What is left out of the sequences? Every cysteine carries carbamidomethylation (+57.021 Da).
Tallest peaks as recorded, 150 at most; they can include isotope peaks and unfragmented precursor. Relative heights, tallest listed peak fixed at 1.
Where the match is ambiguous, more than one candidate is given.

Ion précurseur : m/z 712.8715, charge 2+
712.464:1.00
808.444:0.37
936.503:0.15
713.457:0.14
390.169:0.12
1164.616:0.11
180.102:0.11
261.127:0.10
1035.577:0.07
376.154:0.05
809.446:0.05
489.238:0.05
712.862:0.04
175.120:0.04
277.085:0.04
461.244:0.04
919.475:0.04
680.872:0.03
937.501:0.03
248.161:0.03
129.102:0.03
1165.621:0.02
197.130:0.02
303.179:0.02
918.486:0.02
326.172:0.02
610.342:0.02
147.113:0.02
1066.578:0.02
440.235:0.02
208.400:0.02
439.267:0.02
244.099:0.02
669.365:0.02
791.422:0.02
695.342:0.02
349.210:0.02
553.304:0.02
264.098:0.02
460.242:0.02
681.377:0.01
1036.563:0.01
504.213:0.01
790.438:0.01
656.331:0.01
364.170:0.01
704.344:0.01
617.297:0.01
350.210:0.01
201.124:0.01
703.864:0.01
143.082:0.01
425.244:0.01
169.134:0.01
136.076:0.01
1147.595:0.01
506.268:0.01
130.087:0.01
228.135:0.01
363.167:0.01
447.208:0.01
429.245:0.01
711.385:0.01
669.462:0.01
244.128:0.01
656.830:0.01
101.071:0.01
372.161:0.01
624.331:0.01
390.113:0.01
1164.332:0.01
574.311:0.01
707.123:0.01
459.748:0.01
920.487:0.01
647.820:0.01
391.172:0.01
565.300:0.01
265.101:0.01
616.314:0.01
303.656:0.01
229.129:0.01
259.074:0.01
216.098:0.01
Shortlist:
1. IM[Oxidation]EVQPTGLHQR, 99%
Mods: oxidation on M2 | Backbone bonds with an ion: 9 of 11 | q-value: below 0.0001 | Precursor neutral mass: 1423.728 Da | Stretches of unproven order: P6-T7, G8-L9
Annotated peaks:
175.120 y1+
303.179 y2+
440.235 y3+
610.342 y5+
808.444 y7+
936.503 y8+
1035.577 y9+
1164.616 y10+
656.331 y11++
261.127 b2+
390.169 b3+
489.238 b4+
617.297 b5+
790.438 y7-H2O+
791.422 y7-NH3+
918.486 y8-H2O+
919.475 y8-NH3+
459.748 y8-H2O++
460.242 y8-NH3++
1147.595 y10-NH3+
624.331 y11-CH4SO++
647.820 y11-NH3++
197.130 b2-CH4SO+
326.172 b3-CH4SO+
372.161 b3-H2O+
461.244 a4+
680.872 precursor-CH4SO++
703.864 precursor-H2O++
228.135 internal VQ
259.074 internal M[Oxidation]E-H2O
277.085 internal M[Oxidation]E
376.154 internal M[Oxidation]EV
504.213 internal M[Oxidation]EVQ
101.071 Q immonium
391.172 b3+ 13C
656.830 y11++ 13C
681.377 precursor-CH4SO++ 13C
809.446 y7+ 13C
937.501 y8+ 13C
1165.621 y10+ 13C

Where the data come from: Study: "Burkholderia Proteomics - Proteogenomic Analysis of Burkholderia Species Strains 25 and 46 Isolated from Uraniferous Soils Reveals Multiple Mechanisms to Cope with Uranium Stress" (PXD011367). The sample originates from Burkholderia sp. H5.7(2011). The peptides come from proteins digested with trypsin. For these measurements the instrument was Q Exactive.